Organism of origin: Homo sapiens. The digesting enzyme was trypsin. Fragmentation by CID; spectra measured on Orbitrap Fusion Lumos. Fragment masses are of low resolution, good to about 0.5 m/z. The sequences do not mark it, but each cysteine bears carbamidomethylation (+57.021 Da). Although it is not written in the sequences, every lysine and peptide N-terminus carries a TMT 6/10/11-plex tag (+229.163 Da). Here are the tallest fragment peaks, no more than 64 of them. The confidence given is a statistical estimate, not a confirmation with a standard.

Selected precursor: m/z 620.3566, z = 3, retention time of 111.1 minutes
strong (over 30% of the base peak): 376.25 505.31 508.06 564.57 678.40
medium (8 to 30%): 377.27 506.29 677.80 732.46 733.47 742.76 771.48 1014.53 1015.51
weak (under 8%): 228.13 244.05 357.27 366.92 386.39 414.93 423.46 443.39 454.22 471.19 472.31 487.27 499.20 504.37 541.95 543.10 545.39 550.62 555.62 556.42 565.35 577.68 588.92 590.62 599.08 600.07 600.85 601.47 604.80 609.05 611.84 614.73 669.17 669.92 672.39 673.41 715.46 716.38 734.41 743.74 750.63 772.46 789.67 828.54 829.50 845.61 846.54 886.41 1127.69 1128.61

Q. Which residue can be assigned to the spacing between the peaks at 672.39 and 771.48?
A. The residue mass of valine (V) is 99.07, which matches the gap of 99.09.

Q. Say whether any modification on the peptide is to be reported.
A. Nope.

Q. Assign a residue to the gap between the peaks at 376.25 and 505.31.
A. Gap 129.06: glutamate (E), residue mass 129.04.

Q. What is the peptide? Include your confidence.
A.
1. EIAEVNEINLEK (very high, 99%)

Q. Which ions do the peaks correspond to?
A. 366.92 y4++, 376.25 y1, 377.27 y1 M+1, 423.46 y5++, 443.39 b6++, 472.31 b2, 487.27 y2-H2O, 505.31 y2, 506.29 y2 M+1, 508.06 b7++, 564.57 b8++, 672.39 b4, 677.80 b10++, 715.46 y4-NH3, 732.46 y4, 742.76 b11++ or y11-NH3++, 771.48 b5, 1014.53 b7, 1127.69 b8

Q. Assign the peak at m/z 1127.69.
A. The signal at m/z 1127.69 is annotated b8: the first 8 residues (EIAEVNEI), charge 1+.

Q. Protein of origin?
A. Kinetochore-associated protein 1 (KNTC1, P50748), residues 1803 to 1814.

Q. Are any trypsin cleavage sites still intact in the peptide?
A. None present.

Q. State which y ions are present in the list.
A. y1, y2, y4 and y5.